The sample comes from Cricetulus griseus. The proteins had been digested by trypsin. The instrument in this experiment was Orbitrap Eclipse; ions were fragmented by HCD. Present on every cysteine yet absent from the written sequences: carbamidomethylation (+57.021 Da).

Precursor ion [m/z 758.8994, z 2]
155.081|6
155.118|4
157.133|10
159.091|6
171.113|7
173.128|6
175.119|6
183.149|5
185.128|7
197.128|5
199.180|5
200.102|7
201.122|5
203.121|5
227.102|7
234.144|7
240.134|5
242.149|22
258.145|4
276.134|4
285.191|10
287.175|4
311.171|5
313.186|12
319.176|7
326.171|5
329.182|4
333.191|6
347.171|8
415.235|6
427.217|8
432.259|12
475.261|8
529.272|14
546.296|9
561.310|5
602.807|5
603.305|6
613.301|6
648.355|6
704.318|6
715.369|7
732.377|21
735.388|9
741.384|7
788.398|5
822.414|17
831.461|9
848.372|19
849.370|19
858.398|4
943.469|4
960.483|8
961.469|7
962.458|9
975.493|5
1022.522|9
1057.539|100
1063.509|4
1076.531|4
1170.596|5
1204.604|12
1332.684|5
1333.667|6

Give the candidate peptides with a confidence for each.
{"LAGAFPEVWAGSVGR": 0.99}

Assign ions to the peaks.
1057.539	y10
242.149	b3
732.377	y7
529.272	y10^2
313.186	b4
1204.604	y11
285.191	a4
157.133	a2
546.296	y6
960.483	y9
475.261	y5
347.171	int. AGAF
185.128	b2
200.102	int. AGA
227.102	int. PE
159.091	imm W
175.119	y1
603.305	y11^2 M+1
602.807	y11^2
326.171	int. PEV
943.469	y9-17
276.134	int. GAF
Another precursor seems to contribute: GVTAVDGTANGALALLGSGEDQGAK/3 at m/z 758.05, with b3 258.145, b4 329.182, y7 704.318, y9 848.372